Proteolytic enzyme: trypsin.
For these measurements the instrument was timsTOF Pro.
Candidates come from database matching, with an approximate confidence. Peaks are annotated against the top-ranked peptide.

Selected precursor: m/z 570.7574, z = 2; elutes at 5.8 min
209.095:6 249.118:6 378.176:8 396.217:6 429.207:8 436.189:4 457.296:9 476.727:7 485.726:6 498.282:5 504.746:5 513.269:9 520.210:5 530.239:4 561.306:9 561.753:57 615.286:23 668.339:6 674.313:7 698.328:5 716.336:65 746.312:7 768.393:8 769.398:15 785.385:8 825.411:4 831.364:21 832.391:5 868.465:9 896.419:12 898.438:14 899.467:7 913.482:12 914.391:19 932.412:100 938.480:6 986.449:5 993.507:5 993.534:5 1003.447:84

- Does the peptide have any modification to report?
  No, there is none to report.

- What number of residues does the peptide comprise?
  It contains 10 residues.

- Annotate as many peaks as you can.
  y3-NH3 378.176; prec-H2O++ 561.753; y5 615.286; y6-H2O 698.328; y6 716.336; b7 746.312; y7 831.364; y8 932.412; y9 1003.447

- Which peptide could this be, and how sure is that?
  HATDTGYYGR, probability 0.99

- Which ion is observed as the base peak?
  m/z 932.412 represents y8, namely the last 8 residues (TDTGYYGR), charge 1+.